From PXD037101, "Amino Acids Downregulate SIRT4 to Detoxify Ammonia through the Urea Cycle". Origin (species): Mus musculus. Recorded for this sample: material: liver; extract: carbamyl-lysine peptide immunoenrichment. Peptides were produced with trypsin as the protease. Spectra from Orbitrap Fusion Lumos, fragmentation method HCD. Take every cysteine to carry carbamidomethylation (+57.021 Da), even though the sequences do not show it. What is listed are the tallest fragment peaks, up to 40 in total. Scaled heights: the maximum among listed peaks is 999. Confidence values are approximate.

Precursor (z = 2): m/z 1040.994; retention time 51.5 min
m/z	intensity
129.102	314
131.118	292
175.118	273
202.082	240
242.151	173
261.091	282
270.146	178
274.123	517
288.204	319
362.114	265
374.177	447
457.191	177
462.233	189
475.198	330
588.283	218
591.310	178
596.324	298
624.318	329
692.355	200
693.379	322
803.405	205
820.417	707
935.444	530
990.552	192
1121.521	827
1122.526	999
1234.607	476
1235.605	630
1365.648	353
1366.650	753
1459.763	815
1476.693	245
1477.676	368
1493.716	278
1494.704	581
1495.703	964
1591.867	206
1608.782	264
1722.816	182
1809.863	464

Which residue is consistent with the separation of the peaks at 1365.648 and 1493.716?
The observed gap, 128.068, agrees with the residue mass of glutamine (Q), 128.059.

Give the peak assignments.
y1 = 175.118, y2 = 288.204, y5 = 591.310, y6 = 692.355, y7 = 820.417, y8 = 935.444, y9 = 1121.521, y10 = 1234.607, y11 = 1365.648, y12 = 1493.716, b2 = 274.123, b4 = 475.198, b5 = 588.283, y12-NH3 = 1476.693, b4-H2O = 457.191, int CSN = 362.114, y9+i = 1122.526, y10+i = 1235.605

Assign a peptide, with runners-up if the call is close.
LCSNIQMLWDQTSSEIR
Match confidence: confident
Alternatives: none in contention

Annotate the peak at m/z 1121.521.
The peak at m/z 1121.521 is assigned to y9, which represents the last 9 residues (WDQTSSEIR), charge 1+.

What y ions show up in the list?
y1, y2, y5, y6, y7, y8, y9, y10, y11 and y12.

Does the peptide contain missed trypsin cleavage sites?
Zero missed sites.

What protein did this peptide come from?
Cis-retinol/3alpha hydroxysterol short-chain dehydrogenase-like protein (Rdh16f2, Q8K3M1), residues 220 to 236.